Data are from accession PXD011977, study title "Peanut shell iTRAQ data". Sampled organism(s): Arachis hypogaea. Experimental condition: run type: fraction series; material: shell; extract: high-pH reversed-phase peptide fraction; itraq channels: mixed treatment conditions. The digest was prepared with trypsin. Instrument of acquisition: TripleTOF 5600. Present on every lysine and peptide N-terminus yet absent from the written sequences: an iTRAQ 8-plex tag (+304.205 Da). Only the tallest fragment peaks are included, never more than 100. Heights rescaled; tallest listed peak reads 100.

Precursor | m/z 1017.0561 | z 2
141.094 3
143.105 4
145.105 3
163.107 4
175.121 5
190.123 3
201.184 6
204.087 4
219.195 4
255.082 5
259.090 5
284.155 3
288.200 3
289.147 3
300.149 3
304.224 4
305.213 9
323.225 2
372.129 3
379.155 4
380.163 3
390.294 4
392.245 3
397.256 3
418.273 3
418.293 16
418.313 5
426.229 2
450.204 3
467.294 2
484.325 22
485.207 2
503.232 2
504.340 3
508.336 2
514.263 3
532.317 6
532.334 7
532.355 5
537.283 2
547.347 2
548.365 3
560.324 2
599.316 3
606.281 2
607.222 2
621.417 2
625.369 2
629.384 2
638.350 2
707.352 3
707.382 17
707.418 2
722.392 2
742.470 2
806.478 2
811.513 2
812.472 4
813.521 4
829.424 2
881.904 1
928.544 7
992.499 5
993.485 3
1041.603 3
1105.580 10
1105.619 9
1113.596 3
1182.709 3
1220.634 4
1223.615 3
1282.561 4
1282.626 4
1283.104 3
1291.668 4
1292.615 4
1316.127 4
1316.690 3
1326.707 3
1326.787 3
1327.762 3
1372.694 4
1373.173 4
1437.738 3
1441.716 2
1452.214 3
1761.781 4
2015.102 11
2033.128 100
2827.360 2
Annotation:
ion	m/z
y1	175.121
y5	560.324
y6	707.382
y9	992.499
y10	1105.619
y11	1220.634
y12	1291.668
b1	418.293
b2	532.334
b3	629.384
b4	742.470
b5	813.521
b6	928.544
a1	390.294
a2	504.340
prec	2033.128
whole tag	305.213
Interpretation: INPLADIGIDFASINR (firm)
Calculated mass: 2032.1260 Da
Mass error: -13.9 ppm
Explained intensity: 44%
Measured neutral mass: 2032.098 Da